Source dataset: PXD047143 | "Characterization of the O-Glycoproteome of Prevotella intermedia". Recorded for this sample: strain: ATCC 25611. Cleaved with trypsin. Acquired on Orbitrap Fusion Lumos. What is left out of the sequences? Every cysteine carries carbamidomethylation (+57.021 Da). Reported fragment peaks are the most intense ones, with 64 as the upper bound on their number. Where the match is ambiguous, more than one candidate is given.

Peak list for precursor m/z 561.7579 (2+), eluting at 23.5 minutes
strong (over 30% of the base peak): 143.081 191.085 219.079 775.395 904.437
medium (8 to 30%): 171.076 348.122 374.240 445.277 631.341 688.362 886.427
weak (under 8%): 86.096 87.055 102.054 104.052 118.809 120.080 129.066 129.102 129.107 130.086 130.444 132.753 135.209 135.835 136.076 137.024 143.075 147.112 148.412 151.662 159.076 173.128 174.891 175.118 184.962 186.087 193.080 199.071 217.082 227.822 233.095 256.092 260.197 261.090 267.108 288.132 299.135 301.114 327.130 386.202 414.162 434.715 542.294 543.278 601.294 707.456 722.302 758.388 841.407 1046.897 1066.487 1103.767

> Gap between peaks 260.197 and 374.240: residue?
Observed 114.043, residue mass 114.043, matched to asparagine (N).

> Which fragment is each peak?
147.112 y(1) +K, 260.197 y(2) +L, 374.240 y(3) +N, 445.277 y(4) +A, 631.341 y(6) +AN[+0.9840], 688.362 y(7) +G, 775.395 y(8) +S, 904.437 y(9) +E, 219.079 b(2) +SM, 348.122 b(3) +E, 129.102 y(1)-H2O, 130.086 y(1)-NH3, 543.278 y(5)-NH3, 886.427 y(9)-H2O, 191.085 a(2), 129.066 int. GA, 186.087 int. AN, 199.071 int. ES-H2O, 217.082 int. ES, 233.095 int. ME-CO, 261.090 int. ME, 301.114 int. N[+0.9840]AN, 86.096 Imm-L/I, 87.055 Imm-N, 102.054 Imm-E, 104.052 Imm-M

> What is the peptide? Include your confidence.
SMESGAN[+0.9840]ANLK
Reliability: very strong
Close rivals: none

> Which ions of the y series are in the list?
y1, y2, y3, y4, y6, y7, y8 and y9.

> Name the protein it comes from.
MotA/TolQ/ExbB proton channel family protein (CLI71_07610, A0A0H5B5E1), residues 144 to 154.

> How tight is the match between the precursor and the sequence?
The theoretical m/z is 561.7584, which gives an error of -0.9 ppm.